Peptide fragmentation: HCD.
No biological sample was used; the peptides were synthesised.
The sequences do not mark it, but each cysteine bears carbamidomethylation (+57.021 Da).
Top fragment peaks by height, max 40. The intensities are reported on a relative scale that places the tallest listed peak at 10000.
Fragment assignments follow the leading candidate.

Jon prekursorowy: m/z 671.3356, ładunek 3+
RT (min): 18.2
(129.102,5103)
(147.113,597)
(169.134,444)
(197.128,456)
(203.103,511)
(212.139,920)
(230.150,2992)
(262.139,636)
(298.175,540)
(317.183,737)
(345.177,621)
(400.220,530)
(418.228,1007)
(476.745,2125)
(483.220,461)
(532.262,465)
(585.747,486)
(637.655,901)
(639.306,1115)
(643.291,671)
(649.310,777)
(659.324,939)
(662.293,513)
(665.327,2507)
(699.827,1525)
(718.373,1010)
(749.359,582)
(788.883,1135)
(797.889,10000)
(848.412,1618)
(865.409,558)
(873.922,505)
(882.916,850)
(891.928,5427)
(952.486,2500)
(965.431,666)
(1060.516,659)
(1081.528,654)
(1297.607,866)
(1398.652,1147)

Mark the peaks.
147.113: y1, 262.139: y2, 718.373: y6, 952.486: y8, 476.745: y8^2, 1081.528: y9, 1297.607: y11, 649.310: y11^2, 1398.652: y12, 699.827: y12^2, 749.359: y13^2, 797.889: y14^2, 848.412: y15^2, 891.928: y16^2, 637.655: y17^3, 230.150: b2, 317.183: b3, 418.228: b4, 1060.516: b10, 129.102: y1-H2O, 532.262: y9-H2O^2, 788.883: y14-H2O^2, 882.916: y16-H2O^2, 212.139: b2-H2O, 400.220: b4-H2O, 639.306: b12-NH3^2, 665.327: precursor-H2O^3, 169.134: int PV-CO, 197.128: int PV, 298.175: int TPV, 643.291: int PVTSEE

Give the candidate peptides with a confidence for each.
TKSTPVTSEEPHTNIQDK
How sure: 0.99
Close rivals: n/a